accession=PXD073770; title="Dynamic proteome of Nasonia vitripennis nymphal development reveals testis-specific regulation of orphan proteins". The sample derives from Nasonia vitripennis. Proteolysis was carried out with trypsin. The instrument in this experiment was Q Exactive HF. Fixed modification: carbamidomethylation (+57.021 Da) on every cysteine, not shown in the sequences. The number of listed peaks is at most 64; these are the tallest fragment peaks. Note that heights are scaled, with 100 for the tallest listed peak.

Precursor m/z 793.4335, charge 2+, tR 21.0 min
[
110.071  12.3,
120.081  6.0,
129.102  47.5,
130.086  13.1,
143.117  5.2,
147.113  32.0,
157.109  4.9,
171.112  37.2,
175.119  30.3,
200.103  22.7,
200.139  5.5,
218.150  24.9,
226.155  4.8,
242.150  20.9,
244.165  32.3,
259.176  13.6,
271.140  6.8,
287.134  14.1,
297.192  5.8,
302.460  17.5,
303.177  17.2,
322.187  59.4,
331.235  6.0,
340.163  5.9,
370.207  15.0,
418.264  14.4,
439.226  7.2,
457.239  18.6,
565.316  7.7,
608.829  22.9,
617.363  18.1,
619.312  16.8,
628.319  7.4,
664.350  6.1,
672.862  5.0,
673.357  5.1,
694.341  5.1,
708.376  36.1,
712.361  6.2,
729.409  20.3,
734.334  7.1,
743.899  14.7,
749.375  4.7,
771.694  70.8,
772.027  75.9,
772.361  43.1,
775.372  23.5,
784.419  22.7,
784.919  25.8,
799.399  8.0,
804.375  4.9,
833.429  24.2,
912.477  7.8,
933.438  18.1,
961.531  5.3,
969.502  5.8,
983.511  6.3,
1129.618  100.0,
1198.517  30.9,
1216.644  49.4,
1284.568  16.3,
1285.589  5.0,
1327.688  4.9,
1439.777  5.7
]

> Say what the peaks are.
147.113 y1 +K
218.150 y2 +A
331.235 y3 +L
418.264 y4 +S
617.363 y6 +AQ
833.429 y8 +TD
961.531 y9 +K
1129.618 y11 +PA
565.316 y11++
1216.644 y12 +S
608.829 y12++
672.862 y13++ +Q
708.376 y14++ +A
743.899 y15++ +A
171.112 b2 +VA
242.150 b3 +A
370.207 b4 +Q
457.239 b5 +S
969.502 b10
628.319 b13++ +AQS
129.102 y1-H2O
130.086 y1-NH3
200.139 y2-H2O
1327.688 y13-NH3
664.350 y13-NH3++
439.226 b5-H2O
619.312 b13-H2O++
143.117 a2
784.419 parent-H2O++
784.919 parent-NH3++
200.103 internal-AQ
271.140 internal-AAQ
287.134 internal-AQS
297.192 internal-PAK

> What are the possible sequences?
VAAQSPAKTDAQSLAK
Confidence in the match: 0.99
Alternative assignments: nothing close

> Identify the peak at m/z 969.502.
The peak at m/z 969.502 belongs to b10, i.e. the first 10 residues (VAAQSPAKTD), charge 1+.